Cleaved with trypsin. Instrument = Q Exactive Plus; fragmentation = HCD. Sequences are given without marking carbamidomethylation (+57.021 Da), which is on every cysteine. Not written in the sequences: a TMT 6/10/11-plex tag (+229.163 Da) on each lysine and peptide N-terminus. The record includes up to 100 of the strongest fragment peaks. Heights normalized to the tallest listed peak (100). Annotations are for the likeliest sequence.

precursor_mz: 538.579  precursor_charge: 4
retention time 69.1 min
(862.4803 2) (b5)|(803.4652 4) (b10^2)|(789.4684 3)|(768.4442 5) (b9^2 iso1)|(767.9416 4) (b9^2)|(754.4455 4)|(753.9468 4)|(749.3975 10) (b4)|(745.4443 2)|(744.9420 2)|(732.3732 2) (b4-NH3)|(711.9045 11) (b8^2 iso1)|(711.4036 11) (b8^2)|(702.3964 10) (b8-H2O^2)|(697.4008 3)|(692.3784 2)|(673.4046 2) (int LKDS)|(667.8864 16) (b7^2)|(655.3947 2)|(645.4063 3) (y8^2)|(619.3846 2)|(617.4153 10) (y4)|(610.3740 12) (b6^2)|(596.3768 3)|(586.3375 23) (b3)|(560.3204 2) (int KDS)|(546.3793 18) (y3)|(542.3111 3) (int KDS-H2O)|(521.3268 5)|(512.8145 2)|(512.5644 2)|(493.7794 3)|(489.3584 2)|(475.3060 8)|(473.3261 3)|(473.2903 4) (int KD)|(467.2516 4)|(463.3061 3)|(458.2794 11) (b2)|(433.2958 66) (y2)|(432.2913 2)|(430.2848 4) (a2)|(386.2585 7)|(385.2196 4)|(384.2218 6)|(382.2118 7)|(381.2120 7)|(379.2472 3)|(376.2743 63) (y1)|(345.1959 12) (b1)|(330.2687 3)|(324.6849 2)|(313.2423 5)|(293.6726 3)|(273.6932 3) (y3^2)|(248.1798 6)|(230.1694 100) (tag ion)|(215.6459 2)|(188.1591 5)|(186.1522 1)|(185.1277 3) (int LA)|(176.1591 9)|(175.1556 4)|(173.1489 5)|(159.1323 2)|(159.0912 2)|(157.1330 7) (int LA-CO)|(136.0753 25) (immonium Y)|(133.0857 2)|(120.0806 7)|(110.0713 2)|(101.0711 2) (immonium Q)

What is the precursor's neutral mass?
Take the m/z, subtract 1.00728, multiply what remains by 4, and you get 2150.287 Da.

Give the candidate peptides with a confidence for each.
DIQYLKDSLALGK (prob. 99%)

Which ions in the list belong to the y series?
y1, y2, y3, y4 and y8.